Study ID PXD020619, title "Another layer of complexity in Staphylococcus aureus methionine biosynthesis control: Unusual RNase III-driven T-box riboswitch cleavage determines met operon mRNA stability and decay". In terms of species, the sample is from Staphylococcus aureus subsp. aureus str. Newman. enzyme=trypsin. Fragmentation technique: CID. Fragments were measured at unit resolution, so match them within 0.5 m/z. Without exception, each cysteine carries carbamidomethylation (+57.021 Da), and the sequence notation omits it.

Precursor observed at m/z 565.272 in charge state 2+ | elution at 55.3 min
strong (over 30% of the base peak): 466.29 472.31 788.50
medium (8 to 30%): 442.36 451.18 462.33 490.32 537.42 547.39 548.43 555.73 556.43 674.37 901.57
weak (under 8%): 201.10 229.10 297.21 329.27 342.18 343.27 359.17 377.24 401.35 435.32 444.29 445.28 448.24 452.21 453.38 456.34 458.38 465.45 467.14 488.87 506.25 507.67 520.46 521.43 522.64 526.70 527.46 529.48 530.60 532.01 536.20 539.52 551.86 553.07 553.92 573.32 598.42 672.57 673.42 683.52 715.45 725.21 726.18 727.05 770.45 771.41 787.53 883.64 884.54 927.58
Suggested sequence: DLINTDEGSR[+10.0083] [near certain]
Calculated mass: 1128.5286 Da | Bonds covered: 5 of 9 | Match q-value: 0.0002 | Protein match: Aminopeptidase PepS (pepS, A0A0H3K9D2)
Peak annotations: 458.38 = y4; 573.32 = y5; 674.37 = y6; 788.50 = y7; 901.57 = y8; 451.18 = y8^2+; 229.10 = b2; 342.18 = b3; 770.45 = y7-H2O; 884.54 = y8-NH3; 442.36 = y8-H2O^2+; 927.58 = b9-H2O; 201.10 = a2; 556.43 = parent-H2O^2+